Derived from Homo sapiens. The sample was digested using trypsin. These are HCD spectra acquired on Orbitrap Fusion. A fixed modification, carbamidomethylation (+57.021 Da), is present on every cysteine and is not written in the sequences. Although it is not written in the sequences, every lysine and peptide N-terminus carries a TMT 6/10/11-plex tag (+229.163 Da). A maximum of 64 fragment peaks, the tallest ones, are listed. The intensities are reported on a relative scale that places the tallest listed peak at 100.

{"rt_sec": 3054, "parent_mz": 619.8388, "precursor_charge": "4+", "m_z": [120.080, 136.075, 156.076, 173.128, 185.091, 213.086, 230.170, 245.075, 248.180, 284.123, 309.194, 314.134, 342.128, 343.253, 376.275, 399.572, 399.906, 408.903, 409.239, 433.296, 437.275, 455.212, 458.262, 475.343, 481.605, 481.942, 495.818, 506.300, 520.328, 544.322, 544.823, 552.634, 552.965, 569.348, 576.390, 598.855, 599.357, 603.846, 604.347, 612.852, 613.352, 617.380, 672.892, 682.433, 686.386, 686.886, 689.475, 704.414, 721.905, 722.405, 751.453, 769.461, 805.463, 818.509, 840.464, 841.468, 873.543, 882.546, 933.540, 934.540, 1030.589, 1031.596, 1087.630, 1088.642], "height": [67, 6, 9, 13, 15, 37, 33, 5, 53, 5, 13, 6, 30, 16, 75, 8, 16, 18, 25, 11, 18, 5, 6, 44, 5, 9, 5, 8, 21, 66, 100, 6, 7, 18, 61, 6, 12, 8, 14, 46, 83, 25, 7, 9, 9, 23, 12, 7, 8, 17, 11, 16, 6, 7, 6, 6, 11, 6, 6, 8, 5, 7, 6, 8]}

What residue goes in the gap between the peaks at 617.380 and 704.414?
Gap: 87.034 | Match: serine (S) | Residue mass: 87.032

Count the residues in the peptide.
It has 19 residues.

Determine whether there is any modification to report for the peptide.
Yes, it is modified: oxidation on M9.

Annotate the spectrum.
376.28: y(1)
230.17: intact tag
617.38: y(4)
520.33: y(3)
569.35: b(3)
769.46: b(5)
343.25: b(1)
309.19: y(4)++
433.30: y(2)
751.45: b(5)-H2O
682.43: b(4)
704.41: y(5)
805.46: y(6)
882.55: b(6)

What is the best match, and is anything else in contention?
IPEISIQDM[Oxidation]TAQVTSPSGK [0.99]